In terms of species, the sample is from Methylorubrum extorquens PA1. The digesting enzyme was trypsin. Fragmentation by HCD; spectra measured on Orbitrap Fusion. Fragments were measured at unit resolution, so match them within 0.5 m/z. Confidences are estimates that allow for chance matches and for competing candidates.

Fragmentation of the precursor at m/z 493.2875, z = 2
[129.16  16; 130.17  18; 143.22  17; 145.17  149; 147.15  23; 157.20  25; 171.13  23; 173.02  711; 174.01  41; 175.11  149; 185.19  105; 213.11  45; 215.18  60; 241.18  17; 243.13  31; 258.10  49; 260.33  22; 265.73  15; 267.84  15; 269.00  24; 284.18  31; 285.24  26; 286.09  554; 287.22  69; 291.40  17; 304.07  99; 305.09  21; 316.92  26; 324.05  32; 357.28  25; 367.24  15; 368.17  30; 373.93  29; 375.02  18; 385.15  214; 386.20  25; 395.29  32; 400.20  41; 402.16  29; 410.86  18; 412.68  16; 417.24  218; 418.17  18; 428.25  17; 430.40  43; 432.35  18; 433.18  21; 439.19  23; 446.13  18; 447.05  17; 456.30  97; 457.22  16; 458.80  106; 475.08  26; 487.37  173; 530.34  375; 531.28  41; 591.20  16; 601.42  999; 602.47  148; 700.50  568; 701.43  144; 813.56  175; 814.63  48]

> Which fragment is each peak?
175.11 -> y1 | 304.07 -> y2 | 417.24 -> y3 | 530.34 -> y4 | 601.42 -> y5 | 700.50 -> y6 | 813.56 -> y7 | 173.02 -> b1 | 286.09 -> b2 | 385.15 -> b3 | 456.30 -> b4 | 157.20 -> y1-H2O | 400.20 -> y3-NH3 | 145.17 -> a1 | 258.10 -> a2 | 357.28 -> a3 | 386.20 -> b3+i | 418.17 -> y3+i | 457.22 -> b4+i | 531.28 -> y4+i | 602.47 -> y5+i | 701.43 -> y6+i | 814.63 -> y7+i

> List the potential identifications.
(carb)-EIVAILER (0.90)

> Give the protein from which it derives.
2-oxoglutarate dehydrogenase E1 component (sucA, Q8KTE5), residues 195 to 202; it is shared, with other genes numbering 2.